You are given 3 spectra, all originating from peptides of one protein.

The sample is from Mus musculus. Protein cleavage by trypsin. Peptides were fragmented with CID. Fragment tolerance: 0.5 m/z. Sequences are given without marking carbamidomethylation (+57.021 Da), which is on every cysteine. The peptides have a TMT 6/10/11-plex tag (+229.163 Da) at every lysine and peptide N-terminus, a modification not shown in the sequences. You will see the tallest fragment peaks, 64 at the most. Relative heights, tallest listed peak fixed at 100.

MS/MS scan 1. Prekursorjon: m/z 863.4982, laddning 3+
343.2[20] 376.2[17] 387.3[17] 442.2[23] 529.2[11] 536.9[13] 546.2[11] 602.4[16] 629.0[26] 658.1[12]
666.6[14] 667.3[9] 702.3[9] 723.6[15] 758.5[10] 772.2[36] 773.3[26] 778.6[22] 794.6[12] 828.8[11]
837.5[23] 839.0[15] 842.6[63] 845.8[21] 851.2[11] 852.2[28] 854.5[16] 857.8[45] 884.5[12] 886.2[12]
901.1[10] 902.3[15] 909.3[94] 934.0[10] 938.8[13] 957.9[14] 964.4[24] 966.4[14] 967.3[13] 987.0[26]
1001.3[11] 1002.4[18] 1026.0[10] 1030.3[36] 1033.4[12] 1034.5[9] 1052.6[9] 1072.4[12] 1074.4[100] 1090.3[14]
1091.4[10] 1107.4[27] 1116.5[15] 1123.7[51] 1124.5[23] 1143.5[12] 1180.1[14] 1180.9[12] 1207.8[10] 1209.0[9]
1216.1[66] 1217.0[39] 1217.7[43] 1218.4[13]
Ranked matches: {"LVSQDNFGLELAAVEAAVRK": "99%"}
Labelled peaks:
1074.4  y18(2+)
909.3  y15(2+)
1123.7  y19(2+)
857.8  prec-18(3+)
772.2  b5
1030.3  y17(2+)
852.2  y14(2+)
1107.4  b19(2+)
629.0  y10(2+)
442.2  b2
778.6  y13(2+)
343.2  b1
376.2  y1
902.3  y6
966.4  y16(2+)
1090.3  b8
1072.4  y8 or b8-18
794.6  b13(2+)
1033.4  b7
1143.5  y9
884.5  y6-18
529.2  b3
1001.3  y7
1091.4  b8+i
702.3  y4
1034.5  b7+i

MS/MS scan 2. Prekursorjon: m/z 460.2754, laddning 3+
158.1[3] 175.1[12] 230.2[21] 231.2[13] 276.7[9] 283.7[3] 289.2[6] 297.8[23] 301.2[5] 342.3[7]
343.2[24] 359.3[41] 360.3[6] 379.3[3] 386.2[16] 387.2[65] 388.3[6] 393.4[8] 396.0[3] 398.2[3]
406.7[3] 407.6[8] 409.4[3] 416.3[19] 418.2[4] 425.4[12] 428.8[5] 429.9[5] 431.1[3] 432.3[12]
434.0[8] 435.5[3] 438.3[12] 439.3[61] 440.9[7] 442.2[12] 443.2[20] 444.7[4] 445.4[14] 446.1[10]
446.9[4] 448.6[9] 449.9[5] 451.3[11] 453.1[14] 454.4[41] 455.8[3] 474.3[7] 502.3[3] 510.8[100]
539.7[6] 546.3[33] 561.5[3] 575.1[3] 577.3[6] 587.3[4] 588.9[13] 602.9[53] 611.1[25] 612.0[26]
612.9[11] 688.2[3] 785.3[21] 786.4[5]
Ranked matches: {"AHRPTLDALR": "99%"}
Labelled peaks:
510.8  b7(2+)
602.9  b9(2+)
454.4  prec-18(3+)
359.3  y3
546.3  b8(2+)
297.8  b3(2+)
785.3  y7
175.1  y1
438.3  b2
393.4  y7(2+)
474.3  y4
360.3  y3+i
301.2  b1
786.4  y7+i
587.3  y5
158.1  y1-17

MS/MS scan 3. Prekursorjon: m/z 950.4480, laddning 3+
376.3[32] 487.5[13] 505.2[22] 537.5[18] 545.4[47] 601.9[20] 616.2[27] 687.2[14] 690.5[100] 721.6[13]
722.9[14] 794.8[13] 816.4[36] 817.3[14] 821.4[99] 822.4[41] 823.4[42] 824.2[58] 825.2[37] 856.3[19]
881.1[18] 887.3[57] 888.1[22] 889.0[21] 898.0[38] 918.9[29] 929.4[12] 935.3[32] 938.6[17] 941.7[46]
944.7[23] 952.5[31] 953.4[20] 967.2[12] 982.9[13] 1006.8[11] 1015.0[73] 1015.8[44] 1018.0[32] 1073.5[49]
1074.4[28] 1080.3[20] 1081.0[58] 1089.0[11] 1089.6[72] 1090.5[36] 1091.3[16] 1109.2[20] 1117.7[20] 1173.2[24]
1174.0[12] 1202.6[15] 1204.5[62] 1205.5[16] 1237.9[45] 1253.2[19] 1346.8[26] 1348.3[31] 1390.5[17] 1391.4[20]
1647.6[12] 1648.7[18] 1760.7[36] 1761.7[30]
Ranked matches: {"DAAEAEAWMGEQELHMMGQEK": "99%"}
Labelled peaks:
690.5  y4
821.4  y5
1015.0  b16(2+)
1089.6  y7
1204.5  b9
824.2  b13(2+)
887.3  b7
1073.5  b8
545.4  y7(2+)
1237.9  b20(2+)
823.4  y12(2+)
822.4  y5+i
1760.7  b14
1090.5  y7+i
816.4  b6
376.3  y1
952.5  y6
1761.7  b14+i
1074.4  b8+i
616.2  b4
1173.2  b19(2+) or y18-18(2+)
944.7  prec-18(3+)
888.1  b7+i
505.2  y2
1109.2  b18(2+)
953.4  y6+i
1080.3  b17(2+)
1117.7  y17(2+)
601.9  y8(2+)
1253.2  y20(2+)
537.5  b8(2+)
881.1  b14(2+)
1390.5  b11
1205.5  b9+i
1202.6  y8
817.3  b6+i
687.2  b5
794.8  y11(2+)
1647.6  b13

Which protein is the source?
Spectrin beta chain (Sptbn2, Q68FG2).